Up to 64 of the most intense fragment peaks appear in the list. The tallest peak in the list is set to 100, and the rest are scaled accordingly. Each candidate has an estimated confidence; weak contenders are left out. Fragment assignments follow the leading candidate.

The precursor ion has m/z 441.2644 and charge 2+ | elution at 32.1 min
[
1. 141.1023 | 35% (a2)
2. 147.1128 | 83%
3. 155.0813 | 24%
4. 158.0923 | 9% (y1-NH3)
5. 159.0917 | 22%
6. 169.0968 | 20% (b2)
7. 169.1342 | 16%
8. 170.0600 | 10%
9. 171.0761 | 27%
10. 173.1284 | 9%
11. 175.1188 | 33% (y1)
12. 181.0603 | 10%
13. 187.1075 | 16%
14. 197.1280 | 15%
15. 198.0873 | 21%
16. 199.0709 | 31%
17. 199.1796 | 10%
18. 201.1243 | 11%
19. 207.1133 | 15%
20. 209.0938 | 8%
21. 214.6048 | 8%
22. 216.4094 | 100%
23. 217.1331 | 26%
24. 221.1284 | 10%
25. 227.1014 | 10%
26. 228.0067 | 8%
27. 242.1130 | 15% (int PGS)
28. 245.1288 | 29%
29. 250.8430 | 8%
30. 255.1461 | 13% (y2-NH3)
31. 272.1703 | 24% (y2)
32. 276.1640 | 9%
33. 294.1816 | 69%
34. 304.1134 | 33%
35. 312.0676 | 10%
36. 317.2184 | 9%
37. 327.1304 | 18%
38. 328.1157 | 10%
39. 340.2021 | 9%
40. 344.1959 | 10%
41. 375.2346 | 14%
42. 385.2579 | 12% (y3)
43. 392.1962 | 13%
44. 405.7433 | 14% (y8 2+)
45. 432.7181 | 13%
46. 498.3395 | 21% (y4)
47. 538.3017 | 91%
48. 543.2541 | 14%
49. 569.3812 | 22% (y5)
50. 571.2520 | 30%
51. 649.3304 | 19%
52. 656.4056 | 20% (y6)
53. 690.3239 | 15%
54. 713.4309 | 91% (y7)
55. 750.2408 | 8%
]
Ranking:
1. APGSALLPR: confident
Chemical formula: C39H68N12O11
Monoisotopic mass: 880.5131 Da
Precursor error: +1.4 ppm
Backbone bonds with an ion: 8 of 8
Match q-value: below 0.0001

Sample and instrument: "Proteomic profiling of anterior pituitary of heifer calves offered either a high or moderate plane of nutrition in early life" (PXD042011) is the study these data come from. Sample species: Bos taurus. The sample: material: anterior pituitary; time: 21 weeks of age. Enzyme used for proteolysis: trypsin. Precursors were fragmented using HCD; instrument: Q Exactive HF.